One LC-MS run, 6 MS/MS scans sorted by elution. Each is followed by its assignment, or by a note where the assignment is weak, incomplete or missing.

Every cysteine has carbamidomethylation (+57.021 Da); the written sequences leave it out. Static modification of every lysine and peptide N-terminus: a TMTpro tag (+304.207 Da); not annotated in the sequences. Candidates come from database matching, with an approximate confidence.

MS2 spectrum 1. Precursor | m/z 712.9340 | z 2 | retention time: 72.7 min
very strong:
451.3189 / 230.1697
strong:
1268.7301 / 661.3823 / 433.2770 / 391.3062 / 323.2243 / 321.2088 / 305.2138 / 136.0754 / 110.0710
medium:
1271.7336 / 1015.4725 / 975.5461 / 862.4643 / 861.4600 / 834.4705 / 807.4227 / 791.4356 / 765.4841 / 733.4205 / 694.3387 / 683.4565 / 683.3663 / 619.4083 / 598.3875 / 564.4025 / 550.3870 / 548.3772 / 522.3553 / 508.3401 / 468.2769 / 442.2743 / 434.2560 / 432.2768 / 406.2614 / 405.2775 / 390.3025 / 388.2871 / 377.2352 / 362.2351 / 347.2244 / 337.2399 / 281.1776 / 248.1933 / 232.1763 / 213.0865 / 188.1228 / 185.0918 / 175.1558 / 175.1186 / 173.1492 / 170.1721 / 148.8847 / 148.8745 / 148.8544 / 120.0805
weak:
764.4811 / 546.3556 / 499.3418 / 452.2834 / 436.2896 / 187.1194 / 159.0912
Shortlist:
- GALDAELK: confident
Ion assignments:
y1 +K	451.3189
y2 +L	564.4025
y4 +AE	764.4811
b1 +G	362.2351
b3 +AL	546.3556
b4 +D	661.3823
b6 +AE	861.4600
a2	405.2775
intact tag	305.2138

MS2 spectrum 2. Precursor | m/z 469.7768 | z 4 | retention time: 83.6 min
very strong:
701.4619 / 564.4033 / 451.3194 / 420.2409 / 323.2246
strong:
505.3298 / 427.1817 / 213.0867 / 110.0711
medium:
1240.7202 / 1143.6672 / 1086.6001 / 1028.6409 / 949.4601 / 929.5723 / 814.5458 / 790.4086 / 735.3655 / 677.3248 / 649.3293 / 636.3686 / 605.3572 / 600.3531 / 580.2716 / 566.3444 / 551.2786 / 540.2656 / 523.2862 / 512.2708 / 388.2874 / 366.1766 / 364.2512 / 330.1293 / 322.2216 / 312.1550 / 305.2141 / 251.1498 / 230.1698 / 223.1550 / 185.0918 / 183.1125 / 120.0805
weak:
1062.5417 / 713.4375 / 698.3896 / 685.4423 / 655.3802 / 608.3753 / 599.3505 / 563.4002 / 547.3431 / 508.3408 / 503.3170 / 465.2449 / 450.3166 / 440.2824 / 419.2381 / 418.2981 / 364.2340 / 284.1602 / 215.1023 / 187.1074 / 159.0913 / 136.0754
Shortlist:
- ISMPDVDLHIK: tentative
- ISMPDVDLHLK: tentative
Mass alone cannot separate the I and L versions.
Ion assignments, assuming the first:
y1 +K	451.3194
y2 +I	564.4033
y3 +H	701.4619
y4 +L	814.5458
y5 +D	929.5723
y6 +V	1028.6409
y7 +D	1143.6672
y8 +P	1240.7202
b1 +I	418.2981
b2 +S	505.3298
b3 +M	636.3686
b7	1062.5417
a3	608.3753
PD-CO internal	185.0918
DV-CO internal	187.1074
PD internal	213.0867
DV internal	215.1023
LH-CO internal	223.1550
LH internal	251.1498
PDV internal	312.1550
DVD internal	330.1293
LHI internal	364.2340
DLH internal	366.1766
PDVD internal	427.1817
VDLH internal	465.2449
PDVDL internal	540.2656
PDVDLH internal	677.3248
H immonium	110.0711
intact tag	305.2141

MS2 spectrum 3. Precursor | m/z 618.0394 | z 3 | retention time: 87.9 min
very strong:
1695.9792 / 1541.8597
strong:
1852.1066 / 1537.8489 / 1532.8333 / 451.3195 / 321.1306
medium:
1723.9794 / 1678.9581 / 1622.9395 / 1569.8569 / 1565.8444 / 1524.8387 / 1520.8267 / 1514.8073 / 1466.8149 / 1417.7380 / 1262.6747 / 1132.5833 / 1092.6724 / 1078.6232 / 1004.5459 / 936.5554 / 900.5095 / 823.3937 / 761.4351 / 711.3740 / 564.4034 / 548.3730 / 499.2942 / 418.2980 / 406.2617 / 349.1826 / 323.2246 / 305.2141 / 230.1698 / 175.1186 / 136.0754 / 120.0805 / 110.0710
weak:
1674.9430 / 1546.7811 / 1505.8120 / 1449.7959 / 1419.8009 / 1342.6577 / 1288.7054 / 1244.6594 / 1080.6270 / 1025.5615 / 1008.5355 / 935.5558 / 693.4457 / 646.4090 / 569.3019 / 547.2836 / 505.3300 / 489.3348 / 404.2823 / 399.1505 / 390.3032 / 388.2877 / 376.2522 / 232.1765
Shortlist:
- LEVDRLEELK: fairly confident
Organism: Mus musculus
Ion assignments:
y1 +K	451.3195
y2 +L	564.4034
y3 +E	693.4457
b1 +L	418.2980
b3 +EV	646.4090
b4 +D	761.4351
b8	1288.7054
b5-NH3	900.5095
a1	390.3032
p	1852.1066
intact tag	305.2141

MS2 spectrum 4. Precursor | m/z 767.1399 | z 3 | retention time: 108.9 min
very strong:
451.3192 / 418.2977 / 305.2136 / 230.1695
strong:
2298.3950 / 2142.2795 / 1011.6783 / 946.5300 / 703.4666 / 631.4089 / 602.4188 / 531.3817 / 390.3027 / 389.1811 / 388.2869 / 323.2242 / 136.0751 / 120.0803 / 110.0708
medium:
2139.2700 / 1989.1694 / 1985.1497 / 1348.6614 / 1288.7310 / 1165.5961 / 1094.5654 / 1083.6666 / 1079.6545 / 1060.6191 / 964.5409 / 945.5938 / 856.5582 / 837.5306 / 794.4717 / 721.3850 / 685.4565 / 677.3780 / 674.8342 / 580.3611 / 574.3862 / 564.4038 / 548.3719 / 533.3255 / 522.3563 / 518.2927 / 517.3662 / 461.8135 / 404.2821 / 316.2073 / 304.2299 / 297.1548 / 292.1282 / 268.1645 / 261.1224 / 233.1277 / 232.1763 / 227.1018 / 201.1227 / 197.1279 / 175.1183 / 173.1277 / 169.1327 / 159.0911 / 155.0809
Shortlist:
- ILATIEDLDQKK: confident
Organism: Mus musculus
Ion assignments:
y1 +K	451.3192
y3 +QK	1011.6783
b1 +I	418.2977
b2 +L	531.3817
b3 +A	602.4188
b4 +T	703.4666
b6 +IE	945.5938
b7 +D	1060.6191
b9 +LD	1288.7310
b4-H2O	685.4565
a1	390.3027
intact tag	305.2136

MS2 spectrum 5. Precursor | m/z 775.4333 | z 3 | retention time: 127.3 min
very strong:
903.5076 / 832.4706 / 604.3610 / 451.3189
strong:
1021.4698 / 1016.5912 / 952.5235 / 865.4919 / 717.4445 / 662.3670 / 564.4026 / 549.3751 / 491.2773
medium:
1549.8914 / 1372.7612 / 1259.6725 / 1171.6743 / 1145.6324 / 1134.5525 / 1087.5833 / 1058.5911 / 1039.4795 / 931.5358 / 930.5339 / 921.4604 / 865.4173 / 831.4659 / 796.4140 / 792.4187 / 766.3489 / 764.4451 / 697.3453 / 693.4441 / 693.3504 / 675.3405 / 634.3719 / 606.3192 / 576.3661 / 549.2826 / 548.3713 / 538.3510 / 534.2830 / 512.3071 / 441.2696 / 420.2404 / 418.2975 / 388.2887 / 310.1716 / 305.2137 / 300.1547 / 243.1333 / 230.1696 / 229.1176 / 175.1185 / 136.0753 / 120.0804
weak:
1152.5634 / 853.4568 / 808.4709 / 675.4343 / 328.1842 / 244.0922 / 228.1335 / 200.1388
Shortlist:
- DAILDALENLSGDELK: confident
Organism: Mus musculus
Ion assignments:
y1 +K	451.3189
y2 +L	564.4026
y3 +E	693.4441
y4 +D	808.4709
y5 +G	865.4919
y6 +S	952.5235
b1 +D	420.2404
b2 +A	491.2773
b3 +I	604.3610
b4 +L	717.4445
b5 +D	832.4706
b6 +A	903.5076
b7 +L	1016.5912
b8 +E	1145.6324
b9 +N	1259.6725
b10 +L	1372.7612
y3-H2O	675.4343
a3	576.3661
NL-CO internal	200.1388
NL internal	228.1335
LD internal	229.1176
LE internal	243.1333
EN internal	244.0922
LDA internal	300.1547
intact tag	305.2137
Probable second peptide in the scan: WDCVSSILQVGGTIIGSAR (3+), giving y1 175.1185, b2 606.3192, b3 766.3489, y9 831.4659, b4 865.4173, y10 930.5339, b6 1039.4795, y11 1058.5911, b7 1152.5634, y12 1171.6743

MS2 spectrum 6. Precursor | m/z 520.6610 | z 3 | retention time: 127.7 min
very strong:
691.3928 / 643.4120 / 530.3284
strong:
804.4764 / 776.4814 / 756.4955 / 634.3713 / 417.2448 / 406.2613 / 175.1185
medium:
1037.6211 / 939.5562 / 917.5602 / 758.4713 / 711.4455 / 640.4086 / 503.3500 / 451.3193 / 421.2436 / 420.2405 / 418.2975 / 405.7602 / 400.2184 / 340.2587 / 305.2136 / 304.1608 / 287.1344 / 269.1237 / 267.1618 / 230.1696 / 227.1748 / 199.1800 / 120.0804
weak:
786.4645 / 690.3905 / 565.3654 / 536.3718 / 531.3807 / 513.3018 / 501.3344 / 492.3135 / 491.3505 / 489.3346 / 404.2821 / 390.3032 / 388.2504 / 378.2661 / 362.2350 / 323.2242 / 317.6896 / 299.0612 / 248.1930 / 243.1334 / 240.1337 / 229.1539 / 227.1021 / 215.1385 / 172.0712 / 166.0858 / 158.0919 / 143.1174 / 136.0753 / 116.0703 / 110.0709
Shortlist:
- TIDGILLLIER: confident
Organism: Mus musculus
Ion assignments:
y1 +R	175.1185
y2 +E	304.1608
y3 +I	417.2448
y4 +L	530.3284
y5 +L	643.4120
y6 +L	756.4955
b1 +T	406.2613
b3 +ID	634.3713
b4 +G	691.3928
b5 +I	804.4764
b6 +L	917.5602
y1-NH3	158.0919
y2-NH3	287.1344
y3-NH3	400.2184
y4-NH3	513.3018
b2-H2O	501.3344
b5-H2O	786.4645
a1	378.2661
a2	491.3505
a5	776.4814
IL-CO internal	199.1800
IE-CO internal	215.1385
IL internal	227.1748
IE internal	243.1334
ILL internal	340.2587
intact tag	305.2136

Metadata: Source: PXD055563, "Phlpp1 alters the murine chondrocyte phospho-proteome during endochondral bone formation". Derived from Mus musculus. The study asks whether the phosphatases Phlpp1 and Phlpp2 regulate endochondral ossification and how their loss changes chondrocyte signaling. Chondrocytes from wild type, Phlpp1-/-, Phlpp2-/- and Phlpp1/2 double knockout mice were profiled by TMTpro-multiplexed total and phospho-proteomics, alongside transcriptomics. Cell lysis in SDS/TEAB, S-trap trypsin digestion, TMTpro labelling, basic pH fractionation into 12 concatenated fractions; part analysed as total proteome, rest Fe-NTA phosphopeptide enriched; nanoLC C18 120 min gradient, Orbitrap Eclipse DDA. Sample details: material: chondrocytes; extract: total protein (unenriched); fraction: 01. The proteins underwent trypsin digestion.